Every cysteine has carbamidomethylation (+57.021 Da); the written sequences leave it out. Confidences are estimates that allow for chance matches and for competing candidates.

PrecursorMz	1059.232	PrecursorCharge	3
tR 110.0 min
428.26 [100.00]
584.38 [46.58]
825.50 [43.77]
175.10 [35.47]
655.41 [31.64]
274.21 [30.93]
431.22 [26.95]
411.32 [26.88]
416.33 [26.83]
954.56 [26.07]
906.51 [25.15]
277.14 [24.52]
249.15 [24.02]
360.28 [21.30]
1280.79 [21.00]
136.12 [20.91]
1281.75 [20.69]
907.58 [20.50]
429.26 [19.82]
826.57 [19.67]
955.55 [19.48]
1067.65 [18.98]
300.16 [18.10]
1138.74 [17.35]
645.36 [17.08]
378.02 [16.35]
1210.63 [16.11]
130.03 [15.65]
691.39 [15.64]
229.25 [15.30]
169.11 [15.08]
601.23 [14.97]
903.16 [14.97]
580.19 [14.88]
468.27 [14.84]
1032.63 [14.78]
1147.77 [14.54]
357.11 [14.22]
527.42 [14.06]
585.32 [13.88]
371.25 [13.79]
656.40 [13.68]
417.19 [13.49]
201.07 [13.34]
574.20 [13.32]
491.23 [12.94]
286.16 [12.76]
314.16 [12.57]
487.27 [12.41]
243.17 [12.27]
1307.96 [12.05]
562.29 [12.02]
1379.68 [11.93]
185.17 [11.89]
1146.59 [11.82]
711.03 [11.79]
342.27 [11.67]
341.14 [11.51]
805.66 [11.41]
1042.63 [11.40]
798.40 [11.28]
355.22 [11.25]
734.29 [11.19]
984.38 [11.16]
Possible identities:
#1 YLTALGMPAVEAHEAELVAAALEGLAGVPGVR 99%
PTMs: none
Elemental formula: C142H231N37O43S
Theoretical neutral mass: 3174.6747 Da
Bonds covered: 15 of 31
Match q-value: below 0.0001
Protein match: Cysteine desulfurase (csd, I7FDC2)
Location: 298-329
Protein's organism: Mycolicibacterium smegmatis
Peak labels:
136.12 → imm Y
175.10 → y1
249.15 → a2
274.21 → y2
277.14 → b2
314.16 → y3-NH3
360.28 → b3-H2O
428.26 → y4
429.26 → y4 iso1
431.22 → b4-H2O
527.42 → y5
562.29 → b5
584.38 → y6
585.32 → y6 iso1
655.41 → y7
656.40 → y7 iso1
825.50 → y9
826.57 → y9 iso1
954.56 → y10
955.55 → y10 iso1
1067.65 → y11
1138.74 → y12
1146.59 → b11
1280.79 → y14
1281.75 → y14 iso1
1307.96 → y27++
1379.68 → y15

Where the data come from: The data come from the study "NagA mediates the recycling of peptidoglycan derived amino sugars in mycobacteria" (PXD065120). Species sampled: Mycolicibacterium smegmatis. Digestion enzyme: trypsin. What were the spectra measured on? Orbitrap Fusion. Expect fragment mass errors of up to 0.5 m/z.